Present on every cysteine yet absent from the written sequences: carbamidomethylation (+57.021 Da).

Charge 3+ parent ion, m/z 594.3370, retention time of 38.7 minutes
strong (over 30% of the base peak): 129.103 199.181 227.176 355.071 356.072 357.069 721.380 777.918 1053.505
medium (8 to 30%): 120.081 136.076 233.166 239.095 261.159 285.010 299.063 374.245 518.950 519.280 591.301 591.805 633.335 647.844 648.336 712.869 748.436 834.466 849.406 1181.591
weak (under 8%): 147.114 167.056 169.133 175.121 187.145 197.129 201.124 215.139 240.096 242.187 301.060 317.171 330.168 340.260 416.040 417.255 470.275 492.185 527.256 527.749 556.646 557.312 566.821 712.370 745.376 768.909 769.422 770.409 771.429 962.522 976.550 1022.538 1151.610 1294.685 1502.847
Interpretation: LLLFLKGFSESERNK
Estimated probability: 0.99
Modifications: none | Chemical formula: C82H133N21O23 | Calculated monoisotopic mass: 1779.9883 Da | Precursor error: +0.5 ppm | Matched intensity: 66% | Protein match: eIF5-mimic protein 2 (BZW1, Q7L1Q6) | Precursor neutral mass: 1779.989 Da
Peak identities: {"120.08": "immonium F", "129.10": "y1-H2O", "147.11": "y1", "199.18": "a2", "227.18": "b2", "242.19": "int LK", "261.16": "y2", "317.17": "y5²⁺", "340.26": "b3", "374.25": "int LLF", "417.26": "y3", "518.95": "y13³⁺", "519.28": "y13³⁺ M+1", "527.26": "y9²⁺", "556.65": "y14³⁺", "591.30": "y10²⁺", "591.81": "y10²⁺ M+1", "633.34": "y5", "647.84": "y11²⁺", "712.37": "y12-H2O²⁺", "712.87": "y12-NH3²⁺", "721.38": "y12²⁺", "768.91": "y13-H2O²⁺", "777.92": "y13²⁺", "834.47": "y14²⁺", "849.41": "y7", "1053.51": "y9", "1181.59": "y10", "1294.69": "y11", "1502.85": "b13-H2O"}

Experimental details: The specimen is from Homo sapiens. The protease here was trypsin. Peptide fragmentation: HCD.